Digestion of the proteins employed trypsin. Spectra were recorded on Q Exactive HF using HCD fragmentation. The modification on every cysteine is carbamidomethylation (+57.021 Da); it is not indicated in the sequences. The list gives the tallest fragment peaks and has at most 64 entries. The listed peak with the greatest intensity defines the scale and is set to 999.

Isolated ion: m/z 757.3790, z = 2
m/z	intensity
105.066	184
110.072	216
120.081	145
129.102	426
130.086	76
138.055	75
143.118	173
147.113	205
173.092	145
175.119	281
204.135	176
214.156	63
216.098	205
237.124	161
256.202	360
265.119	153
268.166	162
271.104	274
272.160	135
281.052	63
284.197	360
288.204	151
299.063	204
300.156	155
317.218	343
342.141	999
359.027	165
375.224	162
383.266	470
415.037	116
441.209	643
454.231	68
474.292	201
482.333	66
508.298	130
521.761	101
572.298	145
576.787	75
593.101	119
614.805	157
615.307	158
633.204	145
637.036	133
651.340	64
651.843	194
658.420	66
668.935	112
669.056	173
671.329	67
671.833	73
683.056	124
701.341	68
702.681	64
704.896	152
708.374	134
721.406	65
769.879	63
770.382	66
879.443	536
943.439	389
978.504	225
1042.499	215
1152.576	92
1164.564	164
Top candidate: ATLGEVGNAEHM(+15.99)LR
Confidence: 0.99
Modifications: oxidation on M12
Calculated mass: 1512.7355 Da
Backbone bonds with an ion: 7 of 13
Measured neutral mass: 1512.743 Da
Peak annotations: 175.119 [y1], 288.204 [y2], 572.298 [y4], 701.341 [y5], 943.439 [y8], 521.761 [y9^2], 671.329 [y12^2], 173.092 [b2], 508.298 [y4-64], 879.443 [y8-64], 268.166 [b3-18], 454.231 [b5-18], 110.072 [Imm-H], 671.833 [y12^2 13C]